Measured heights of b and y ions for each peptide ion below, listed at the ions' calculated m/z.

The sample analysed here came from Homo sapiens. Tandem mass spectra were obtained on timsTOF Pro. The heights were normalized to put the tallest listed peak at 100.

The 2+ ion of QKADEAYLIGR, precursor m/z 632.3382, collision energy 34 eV
345.224; I=86 [y3]
458.309; I=100 [y4]
621.372; I=74 [y5]
692.409; I=43 [y6]
821.452; I=70 [y7]
936.479; I=99 [y8]
1007.516; I=99 [y9]

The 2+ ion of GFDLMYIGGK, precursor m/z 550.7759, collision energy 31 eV
320.124; I=50 [b3]
374.240; I=33 [y4]
537.303; I=100 [y5]
564.249; I=46 [b5]
668.344; I=67 [y6]
781.428; I=42 [y7]
896.455; I=38 [y8]

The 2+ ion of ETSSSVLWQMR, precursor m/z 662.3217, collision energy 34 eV
434.218; I=100 [y3]
591.262; I=63 [b6]
620.297; I=56 [y4]
733.381; I=57 [y5]
919.482; I=70 [y7]
1006.514; I=60 [y8]
1093.546; I=65 [y9]

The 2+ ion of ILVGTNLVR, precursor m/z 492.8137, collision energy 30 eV
227.175; I=4 [b2]
383.265; I=2 [b4]
387.271; I=1 [y3]
501.314; I=5 [y4]
598.356; I=6 [b6]
602.362; I=6 [y5]
659.383; I=31 [y6]
758.452; I=100 [y7]
871.536; I=20 [y8]

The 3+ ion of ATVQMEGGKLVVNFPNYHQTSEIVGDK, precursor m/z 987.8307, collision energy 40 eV
400.219; I=55 [b4]
418.230; I=50 [y4]
531.260; I=51 [b5]
531.314; I=41 [y5]
557.280; I=100 [y10 2+]
747.388; I=29 [y7]
774.345; I=39 [b8]
924.450; I=45 [y16 2+]
1015.524; I=23 [b10]
1281.636; I=33 [y23 2+]
1327.704; I=49 [b13]

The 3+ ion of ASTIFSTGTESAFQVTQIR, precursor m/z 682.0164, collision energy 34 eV
288.203; I=96 [y2]
373.208; I=22 [b4]
416.262; I=62 [y3]
517.309; I=100 [y4]
520.277; I=74 [b5]
525.291; I=42 [y9 2+]
616.378; I=62 [y5]
708.356; I=51 [b7]
744.436; I=72 [y6]
762.886; I=48 [y14 2+]
836.420; I=59 [y15 2+]
891.505; I=26 [y7]
962.542; I=43 [y8]
1049.574; I=30 [y9]
1153.537; I=65 [b12]

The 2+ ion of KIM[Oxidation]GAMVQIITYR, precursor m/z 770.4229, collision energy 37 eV
338.182; I=100 [y2]
389.222; I=66 [b3]
439.230; I=44 [y3]
552.314; I=70 [y4]
665.398; I=43 [y5]
793.457; I=45 [y6]
892.525; I=18 [y7]
1023.566; I=61 [y8]
1094.603; I=48 [y9]
1151.624; I=33 [y10]
1298.660; I=48 [y11]

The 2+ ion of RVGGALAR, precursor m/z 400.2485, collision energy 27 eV
359.240; I=100 [y3]
441.257; I=58 [b5]
487.299; I=45 [y5]
544.320; I=37 [y6]
554.341; I=65 [b6]
625.378; I=53 [b7]
643.389; I=36 [y7]

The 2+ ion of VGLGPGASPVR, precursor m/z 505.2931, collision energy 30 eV
270.181; I=42 [b3]
327.203; I=29 [b4]
371.240; I=25 [y3]
424.255; I=21 [b5]
458.272; I=39 [y4]
529.309; I=28 [y5]
586.331; I=44 [y6]
639.346; I=21 [b8]
683.383; I=81 [y7]
740.405; I=100 [y8]
853.489; I=32 [y9]
910.510; I=44 [y10]